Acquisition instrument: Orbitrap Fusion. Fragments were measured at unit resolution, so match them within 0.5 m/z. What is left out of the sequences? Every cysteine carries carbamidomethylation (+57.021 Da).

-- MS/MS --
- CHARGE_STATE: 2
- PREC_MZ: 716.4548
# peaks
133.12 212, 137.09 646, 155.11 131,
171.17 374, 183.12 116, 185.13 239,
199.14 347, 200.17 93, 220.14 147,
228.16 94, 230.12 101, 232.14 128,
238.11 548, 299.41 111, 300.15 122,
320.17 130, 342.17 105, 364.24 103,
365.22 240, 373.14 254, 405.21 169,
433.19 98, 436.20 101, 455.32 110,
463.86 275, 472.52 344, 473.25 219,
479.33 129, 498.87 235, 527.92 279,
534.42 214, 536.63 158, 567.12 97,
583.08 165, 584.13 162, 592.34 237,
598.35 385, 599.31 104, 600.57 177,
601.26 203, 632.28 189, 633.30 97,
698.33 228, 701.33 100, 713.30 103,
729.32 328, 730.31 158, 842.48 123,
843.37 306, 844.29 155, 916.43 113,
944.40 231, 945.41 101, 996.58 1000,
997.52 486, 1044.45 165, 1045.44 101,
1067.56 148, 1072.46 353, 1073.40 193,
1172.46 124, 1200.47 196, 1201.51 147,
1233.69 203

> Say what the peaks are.
y_1 (155.11), y_3 (365.22), y_4 (479.33), y_5 (592.34), y_7 (842.48), y_9 (996.58), y_9^2 (498.87), y_10^2 (567.12), y_11 (1233.69), b_2 (199.14), b_3 (300.15), b_4 (436.20), b_10 (1067.56), b_10^2 (534.42), y_1-18 (137.09), a_2 (171.17), y_9 iso1 (997.52)

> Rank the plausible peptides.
{"VVTK(+8)PGHIINPIK(+8)": 0.99}

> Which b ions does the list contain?
b2, b3, b4 and b10.